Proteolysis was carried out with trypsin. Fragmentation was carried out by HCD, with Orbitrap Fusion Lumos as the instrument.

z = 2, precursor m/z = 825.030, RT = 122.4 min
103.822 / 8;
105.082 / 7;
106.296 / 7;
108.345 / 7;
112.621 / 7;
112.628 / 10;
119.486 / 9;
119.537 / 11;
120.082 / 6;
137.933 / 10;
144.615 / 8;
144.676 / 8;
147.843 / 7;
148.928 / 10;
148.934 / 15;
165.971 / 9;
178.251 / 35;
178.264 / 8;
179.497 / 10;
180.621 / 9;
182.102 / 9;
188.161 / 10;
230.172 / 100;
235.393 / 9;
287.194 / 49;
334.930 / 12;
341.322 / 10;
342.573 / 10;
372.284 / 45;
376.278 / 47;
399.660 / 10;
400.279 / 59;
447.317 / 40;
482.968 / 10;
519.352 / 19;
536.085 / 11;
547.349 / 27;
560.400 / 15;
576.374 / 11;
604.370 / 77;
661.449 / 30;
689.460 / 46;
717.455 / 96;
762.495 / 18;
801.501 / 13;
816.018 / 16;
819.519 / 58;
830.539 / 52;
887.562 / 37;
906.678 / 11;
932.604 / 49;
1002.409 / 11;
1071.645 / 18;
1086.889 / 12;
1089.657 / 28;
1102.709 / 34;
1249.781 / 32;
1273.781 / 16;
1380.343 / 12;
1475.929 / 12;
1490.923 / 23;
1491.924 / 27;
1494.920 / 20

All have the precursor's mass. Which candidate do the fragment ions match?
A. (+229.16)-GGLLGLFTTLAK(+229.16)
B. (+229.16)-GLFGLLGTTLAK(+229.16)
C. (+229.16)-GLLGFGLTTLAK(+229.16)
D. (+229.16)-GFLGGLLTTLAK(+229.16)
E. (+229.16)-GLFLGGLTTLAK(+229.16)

Which one? B, (+229.16)-GLFGLLGTTLAK(+229.16).

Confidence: 99%
Assignments: 376.278 is y_1 | 447.317 is y_2 | 560.400 is y_3 | 661.449 is y_4 | 762.495 is y_5 | 819.519 is y_6 | 932.604 is y_7 | 1102.709 is y_9 | 1249.781 is y_10 | 287.194 is b_1 | 400.279 is b_2 | 547.349 is b_3 | 604.370 is b_4 | 717.455 is b_5 | 830.539 is b_6 | 887.562 is b_7 | 1089.657 is b_9 | 1273.781 is b_11 | 801.501 is y_6-H2O | 1071.645 is b_9-H2O | 372.284 is a_2 | 519.352 is a_3 | 576.374 is a_4 | 689.460 is a_5 | 816.018 is precursor-H2O^2+ | 120.082 is immonium F | 230.172 is cleaved tag